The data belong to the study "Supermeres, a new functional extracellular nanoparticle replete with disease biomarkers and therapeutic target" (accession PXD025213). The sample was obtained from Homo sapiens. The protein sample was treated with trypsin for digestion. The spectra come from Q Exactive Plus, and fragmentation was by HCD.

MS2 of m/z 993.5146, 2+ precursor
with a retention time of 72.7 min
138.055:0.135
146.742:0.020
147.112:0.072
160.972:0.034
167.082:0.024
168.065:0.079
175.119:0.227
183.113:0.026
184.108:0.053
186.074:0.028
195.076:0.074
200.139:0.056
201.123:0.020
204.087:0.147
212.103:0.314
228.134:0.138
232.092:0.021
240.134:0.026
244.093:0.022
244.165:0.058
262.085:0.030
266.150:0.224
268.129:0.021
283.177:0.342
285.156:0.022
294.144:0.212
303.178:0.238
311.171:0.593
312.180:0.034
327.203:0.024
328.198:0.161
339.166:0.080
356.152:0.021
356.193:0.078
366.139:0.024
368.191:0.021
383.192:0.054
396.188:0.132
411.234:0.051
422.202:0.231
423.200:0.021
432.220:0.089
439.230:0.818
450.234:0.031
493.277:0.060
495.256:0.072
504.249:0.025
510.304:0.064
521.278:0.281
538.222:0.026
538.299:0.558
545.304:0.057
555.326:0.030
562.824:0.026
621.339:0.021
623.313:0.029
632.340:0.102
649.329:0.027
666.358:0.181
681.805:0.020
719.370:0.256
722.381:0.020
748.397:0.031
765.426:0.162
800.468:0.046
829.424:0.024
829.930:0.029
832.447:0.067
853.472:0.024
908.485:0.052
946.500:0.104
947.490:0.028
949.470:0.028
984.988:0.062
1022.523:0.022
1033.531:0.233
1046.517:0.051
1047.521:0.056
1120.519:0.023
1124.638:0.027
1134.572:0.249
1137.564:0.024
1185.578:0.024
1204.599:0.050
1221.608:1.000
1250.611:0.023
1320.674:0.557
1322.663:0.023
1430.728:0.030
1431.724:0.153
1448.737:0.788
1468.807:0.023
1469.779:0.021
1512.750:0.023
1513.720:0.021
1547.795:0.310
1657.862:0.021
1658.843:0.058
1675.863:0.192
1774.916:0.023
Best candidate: [Delta:H(2)C(2)]-QGVQVQVSTSNISSLEGAR
Certainty: 85%
Other possibilities: none of these [15%]
Monoisotopic mass: 1985.0178 Da
Precursor error: -1.6 ppm
Bond coverage: 16 of 18
Source protein: Fatty acid synthase (FASN, P49327)
Position in protein: 1935-1953
Organism: Homo sapiens
Neutral mass: 1985.015 Da
Fragment matches: 175.12 is y1; 303.18 is y3; 432.22 is y4; 545.30 is y5; 632.34 is y6; 719.37 is y7; 832.45 is y8; 946.50 is y9; 1033.53 is y10; 1134.57 is y11; 1221.61 is y12; 1320.67 is y13; 1448.74 is y14; 1547.80 is y15; 1675.86 is y16; 1774.92 is y17; 212.10 is b2; 311.17 is b3; 439.23 is b4; 538.30 is b5; 666.36 is b6; 765.43 is b7; 1430.73 is y14-H2O; 1657.86 is y16-H2O; 1658.84 is y16-NH3; 829.42 is y16-H2O++; 195.08 is b2-NH3; 294.14 is b3-NH3; 422.20 is b4-NH3; 649.33 is b6-NH3; 748.40 is b7-NH3; 1022.52 is b10-H2O; 1137.56 is b11-NH3; 184.11 is a2; 283.18 is a3; 411.23 is a4; 510.30 is a5; 183.11 is internal IS-H2O; 200.14 is internal VQ-CO; 201.12 is internal IS; 228.13 is internal VQ; 285.16 is internal GVQ; 327.20 is internal VQV; 356.19 is internal QVQ; 829.93 is y16-H2O++ isotope